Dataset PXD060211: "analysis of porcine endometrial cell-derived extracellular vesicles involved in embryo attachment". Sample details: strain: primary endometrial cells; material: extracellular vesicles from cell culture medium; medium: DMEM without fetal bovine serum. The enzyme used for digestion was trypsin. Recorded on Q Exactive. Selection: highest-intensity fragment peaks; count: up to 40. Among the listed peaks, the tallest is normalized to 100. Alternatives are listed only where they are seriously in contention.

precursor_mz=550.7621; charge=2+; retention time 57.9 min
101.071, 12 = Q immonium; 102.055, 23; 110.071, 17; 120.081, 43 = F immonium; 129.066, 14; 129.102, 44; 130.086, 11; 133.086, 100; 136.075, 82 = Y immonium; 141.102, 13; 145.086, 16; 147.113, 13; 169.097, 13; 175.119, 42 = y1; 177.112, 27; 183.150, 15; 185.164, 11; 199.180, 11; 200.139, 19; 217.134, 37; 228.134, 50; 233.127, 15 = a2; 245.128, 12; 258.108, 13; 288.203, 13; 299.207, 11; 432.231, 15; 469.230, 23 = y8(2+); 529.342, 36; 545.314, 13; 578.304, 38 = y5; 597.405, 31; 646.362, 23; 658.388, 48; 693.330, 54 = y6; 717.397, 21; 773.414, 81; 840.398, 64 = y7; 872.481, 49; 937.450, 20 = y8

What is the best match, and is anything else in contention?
{"YPFDFQGAR": "very strong"}
Further peaks fit a co-eluting peptide: GGIVDEGALLR (2+, m/z 550.31): b3 228.134, y2 288.203, y5 529.342, y6 658.388, y7 773.414, y8 872.481